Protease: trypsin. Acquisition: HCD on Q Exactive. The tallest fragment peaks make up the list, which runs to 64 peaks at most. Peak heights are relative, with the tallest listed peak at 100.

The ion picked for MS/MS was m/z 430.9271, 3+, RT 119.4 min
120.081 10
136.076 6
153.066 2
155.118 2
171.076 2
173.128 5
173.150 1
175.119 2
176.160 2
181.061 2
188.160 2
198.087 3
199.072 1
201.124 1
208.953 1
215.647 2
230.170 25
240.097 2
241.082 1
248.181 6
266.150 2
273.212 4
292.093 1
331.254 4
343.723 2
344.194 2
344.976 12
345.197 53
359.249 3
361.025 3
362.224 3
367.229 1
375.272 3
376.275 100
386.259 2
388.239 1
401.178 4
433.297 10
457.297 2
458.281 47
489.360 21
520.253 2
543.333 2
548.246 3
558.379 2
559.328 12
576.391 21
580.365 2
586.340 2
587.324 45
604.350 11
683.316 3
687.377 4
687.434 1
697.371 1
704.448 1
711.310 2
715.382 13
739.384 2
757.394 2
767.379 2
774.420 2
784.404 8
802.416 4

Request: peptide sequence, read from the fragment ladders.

With a charge of 3+, the precursor at m/z 430.9271 amounts to 1289.759 Da as a neutral molecule.

y series | from C-terminus | start H2O + H+ (19.018):
y1 376.275: +357.257 = K(+229.16)
y2 489.360: +113.085 = L/I
y3 576.391: +87.031 = S
y4 704.448: +128.057 = Q
MH+ minus the last y ion: 586.32 = an unread stretch

b fragments, read from the N-terminus, starting with one proton (1.007):
b1 345.197: +344.190 = D with the terminal +229.16
b2 458.281: +113.084 = L/I
b3 587.324: +129.043 = E
b4 715.382: +128.058 = Q
b5 802.416: +87.034 = S
From the last b ion to the whole peptide (MH+, less water): 470.34 = a gap that could be K(+229.16) + L/I

Match: [+229.1629]-DIEQSIK[+229.1629], calculated mass 1289.760 Da. Note that the steps do not separate L from I.

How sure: secure
Matched peaks:
m/z 376.275: y1
m/z 489.360: y2
m/z 576.391: y3
m/z 704.448: y4
m/z 345.197: b1
m/z 458.281: b2
m/z 587.324: b3
m/z 715.382: b4
m/z 802.416: b5
m/z 359.249: y1-NH3
m/z 558.379: y3-H2O
m/z 343.723: y4-H2O++
m/z 697.371: b4-H2O
m/z 784.404: b5-H2O
m/z 559.328: a3
m/z 774.420: a5
m/z 173.128: int SI-CO
m/z 201.124: int SI
m/z 230.170: intact tag